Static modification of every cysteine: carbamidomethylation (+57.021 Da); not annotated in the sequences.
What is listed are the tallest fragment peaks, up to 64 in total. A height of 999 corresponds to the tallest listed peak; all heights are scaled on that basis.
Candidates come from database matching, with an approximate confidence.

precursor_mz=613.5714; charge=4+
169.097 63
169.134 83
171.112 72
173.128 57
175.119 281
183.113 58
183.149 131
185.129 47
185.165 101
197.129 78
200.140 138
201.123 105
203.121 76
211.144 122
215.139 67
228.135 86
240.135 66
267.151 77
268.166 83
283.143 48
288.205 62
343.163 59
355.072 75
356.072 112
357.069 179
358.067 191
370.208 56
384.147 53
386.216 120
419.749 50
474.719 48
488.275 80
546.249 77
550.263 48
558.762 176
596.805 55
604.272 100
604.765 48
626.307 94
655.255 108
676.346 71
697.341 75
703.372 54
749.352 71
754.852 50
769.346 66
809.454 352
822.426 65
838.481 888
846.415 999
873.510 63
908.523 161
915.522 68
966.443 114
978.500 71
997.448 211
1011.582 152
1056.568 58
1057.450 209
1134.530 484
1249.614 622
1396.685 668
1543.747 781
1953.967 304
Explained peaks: 171.11 b2, 175.12 y1, 183.15 internal PL-28, 211.14 internal PL, 268.17 internal GPL, 370.21 b4, 419.75 y8(2+), 488.28 y9(2+), 596.81 y11(2+), 809.45 b8, 838.48 y8, 908.52 b9, 1249.61 y12, 1396.69 y13, 1543.75 y14, 1953.97 y18
Sequence: IGAQKPDVVFFGGCHPEAGPLVR
Confidence: 99%
Modified residues: only the fixed ones; Molecular formula: C111H171N31O30S; Precursor error: +1.5 ppm; Explained intensity: 46%; Stretches of unproven order: I1-G2, A3-Q4, P6-V8, G13-C14, P16-V22

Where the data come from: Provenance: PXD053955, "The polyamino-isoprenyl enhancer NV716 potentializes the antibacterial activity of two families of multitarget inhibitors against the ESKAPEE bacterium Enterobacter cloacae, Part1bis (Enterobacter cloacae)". Sample origin: Enterobacter cloacae. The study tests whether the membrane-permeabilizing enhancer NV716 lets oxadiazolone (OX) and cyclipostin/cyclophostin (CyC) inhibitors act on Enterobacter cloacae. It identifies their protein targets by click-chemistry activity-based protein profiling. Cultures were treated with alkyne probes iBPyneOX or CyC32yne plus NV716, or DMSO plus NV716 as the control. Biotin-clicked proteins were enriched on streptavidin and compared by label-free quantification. Experimental condition: strain: ATCC 23355; material: cell lysate; extract: streptavidin enrichment of click-labelled proteins. Digested with trypsin. These spectra were measured on Q Exactive Plus. Fragments with a clear isotope pattern were recalculated as singly charged ions.